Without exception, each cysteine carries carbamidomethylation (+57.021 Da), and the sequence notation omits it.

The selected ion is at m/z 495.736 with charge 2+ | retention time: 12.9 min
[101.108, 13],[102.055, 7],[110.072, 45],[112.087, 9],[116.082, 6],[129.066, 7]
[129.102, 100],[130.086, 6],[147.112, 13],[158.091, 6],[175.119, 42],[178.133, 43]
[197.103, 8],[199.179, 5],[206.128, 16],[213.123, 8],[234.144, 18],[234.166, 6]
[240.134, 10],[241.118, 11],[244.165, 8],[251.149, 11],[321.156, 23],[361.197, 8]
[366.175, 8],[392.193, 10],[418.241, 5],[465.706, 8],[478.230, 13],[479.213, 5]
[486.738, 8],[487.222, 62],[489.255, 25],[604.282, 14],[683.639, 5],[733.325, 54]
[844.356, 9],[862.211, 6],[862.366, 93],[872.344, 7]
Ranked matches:
  KEEDQWR: 0.99
Modified residues: none; Chemical formula: C42H63N13O15; Explained intensity: 48%; Bonds covered: 6 of 6; Neutral mass: 989.457 Da; Stretches of unproven order: none
What each peak is: a1 101.108, Imm-E 102.055, Imm-R-NH3 112.087, y1-NH3 158.091, y1 175.119, b2-H2O 240.134, b2-NH3 241.118, y2 361.197, p-NH3 2+ 487.222, y3 489.255, y4 604.282, y5 733.325, y6-H2O 844.356, y6 862.366

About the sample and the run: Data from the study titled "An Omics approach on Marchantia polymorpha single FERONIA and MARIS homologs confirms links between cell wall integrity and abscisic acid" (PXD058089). The sample material stems from Marchantia polymorpha. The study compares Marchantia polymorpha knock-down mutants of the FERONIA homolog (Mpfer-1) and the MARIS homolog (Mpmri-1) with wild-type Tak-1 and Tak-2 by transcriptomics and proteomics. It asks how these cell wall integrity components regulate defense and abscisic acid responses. Sample details: run type: fraction series; material: thallus with rhizoids; pooled conditions: Tak-1, Tak-2, Mpfer-1, Mpmri-1; extract: strong cation exchange fractionation; fraction: SCX fraction 8. Proteolytic enzyme: trypsin. Recorded with HCD fragmentation (instrument: Q Exactive Plus).